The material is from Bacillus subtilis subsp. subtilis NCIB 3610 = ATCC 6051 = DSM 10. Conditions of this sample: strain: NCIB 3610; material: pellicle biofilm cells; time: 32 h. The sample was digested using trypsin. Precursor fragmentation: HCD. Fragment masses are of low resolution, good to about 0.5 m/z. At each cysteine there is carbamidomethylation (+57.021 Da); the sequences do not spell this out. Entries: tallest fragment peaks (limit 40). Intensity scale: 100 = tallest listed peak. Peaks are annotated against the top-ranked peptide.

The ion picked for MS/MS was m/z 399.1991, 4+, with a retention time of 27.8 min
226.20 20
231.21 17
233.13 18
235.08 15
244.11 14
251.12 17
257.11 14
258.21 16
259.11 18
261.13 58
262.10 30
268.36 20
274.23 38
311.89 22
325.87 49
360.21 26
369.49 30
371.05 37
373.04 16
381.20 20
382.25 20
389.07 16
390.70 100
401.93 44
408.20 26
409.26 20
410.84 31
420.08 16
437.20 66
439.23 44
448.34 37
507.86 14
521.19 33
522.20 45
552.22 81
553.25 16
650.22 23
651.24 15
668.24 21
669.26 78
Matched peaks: 274.23: y2 +VR, 437.20: y3 +Y, 552.22: y4 +D, 521.19: b5, 261.13: b5²⁺, 650.22: b6 +E, 325.87: b6²⁺, 369.49: b7²⁺ +S, 448.34: b9²⁺ +TG, 522.20: b10²⁺ +F, 257.11: y2-NH3, 360.21: b7-H2O²⁺, 553.25: y4 13C
Assignment: HRGIGESTGFDYVR, probability 0.99
Elemental formula: C69H104N22O22
Calculated monoisotopic mass: 1592.7696 Da
Bonds covered: 7 of 13
Organism: Bacillus subtilis